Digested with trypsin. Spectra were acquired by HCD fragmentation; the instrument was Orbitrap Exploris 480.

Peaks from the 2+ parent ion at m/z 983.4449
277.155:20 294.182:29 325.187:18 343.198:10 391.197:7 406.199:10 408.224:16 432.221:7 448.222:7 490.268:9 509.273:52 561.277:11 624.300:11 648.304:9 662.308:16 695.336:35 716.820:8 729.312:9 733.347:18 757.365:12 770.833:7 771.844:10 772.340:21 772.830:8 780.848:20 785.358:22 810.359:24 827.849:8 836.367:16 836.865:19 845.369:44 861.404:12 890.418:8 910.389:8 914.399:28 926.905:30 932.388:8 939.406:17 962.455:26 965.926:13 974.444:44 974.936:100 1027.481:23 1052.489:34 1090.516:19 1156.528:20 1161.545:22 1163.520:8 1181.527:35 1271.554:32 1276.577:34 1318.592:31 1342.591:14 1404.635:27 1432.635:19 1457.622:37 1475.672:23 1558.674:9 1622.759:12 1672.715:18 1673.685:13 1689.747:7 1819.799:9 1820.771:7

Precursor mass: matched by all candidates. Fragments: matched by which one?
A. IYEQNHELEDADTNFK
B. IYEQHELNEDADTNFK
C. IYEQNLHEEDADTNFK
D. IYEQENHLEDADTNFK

IYEQNHELEDADTNFK, labeled A.

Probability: 0.99
Peak assignments: {"b2": 277.155, "y2": 294.182, "y3-NH3": 391.197, "b3": 406.199, "y3": 408.224, "y4": 509.273, "y5": 624.300, "b5": 648.304, "y6": 695.336, "y12++": 716.820, "b12++": 729.312, "a6": 757.365, "b13-H2O++": 770.833, "y13-H2O++": 771.844, "y13-NH3++": 772.340, "y13++": 780.848, "b6": 785.358, "y7": 810.359, "b14-H2O++": 827.849, "y14-H2O++": 836.367, "b14++": 836.865, "y14++": 845.369, "b15++": 910.389, "b7": 914.399, "y15++": 926.905, "y8": 939.406, "parent-H2O++": 974.444, "parent-NH3++": 974.936, "b8": 1027.481, "y9": 1052.489, "b9": 1156.528, "y10-H2O": 1163.520, "y10": 1181.527, "b10": 1271.554, "y11": 1318.592, "b11": 1342.591, "y12": 1432.635, "b12": 1457.622, "b13": 1558.674, "b14": 1672.715, "y14": 1689.747, "b15": 1819.799}